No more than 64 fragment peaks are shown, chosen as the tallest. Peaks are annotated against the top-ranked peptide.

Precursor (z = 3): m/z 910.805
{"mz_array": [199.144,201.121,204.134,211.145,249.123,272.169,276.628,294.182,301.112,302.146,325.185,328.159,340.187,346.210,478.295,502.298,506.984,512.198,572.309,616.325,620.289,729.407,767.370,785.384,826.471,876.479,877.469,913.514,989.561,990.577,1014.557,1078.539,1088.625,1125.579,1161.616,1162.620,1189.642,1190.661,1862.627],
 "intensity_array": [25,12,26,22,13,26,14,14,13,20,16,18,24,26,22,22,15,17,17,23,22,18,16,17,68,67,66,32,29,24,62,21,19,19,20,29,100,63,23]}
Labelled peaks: 204.134 -> y2 +GK; 729.407 -> y7; 826.471 -> y8 +P; 913.514 -> y9 +S; 1014.557 -> y10 +T; 1161.616 -> y11 +F; 199.144 -> b2 +VV; 346.210 -> b3 +F; 502.298 -> b5 +VG; 1125.579 -> b10; 572.309 -> y11-H2O++; 325.185 -> internal PVQ; 1162.620 -> y11 isotope
Proposed peptides:
1. VVFVGSLEFFSDELFTSPVQNAIGK	very likely, 90%
Backbone bonds with an ion: 10 of 24
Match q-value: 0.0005
Protein: Dolichyl-diphosphooligosaccharide--protein glycosyltransferase 48 kDa subunit (MEDL_40754, A0A8S3T8M1)
Position in protein: 235-259
Precursor neutral mass: 2729.393 Da
Stretches of unproven order: V4-G5, S6-F10, S11-L14, V19-I23, G24-K25

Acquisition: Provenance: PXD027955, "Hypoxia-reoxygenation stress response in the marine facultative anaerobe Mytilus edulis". The origin of the sample is Mytilus edulis. The sample: material: digestive gland mitochondria; extract: phosphoprotein enrichment; treatment: normoxic control. The enzyme used for digestion was trypsin. Acquired on Q Exactive.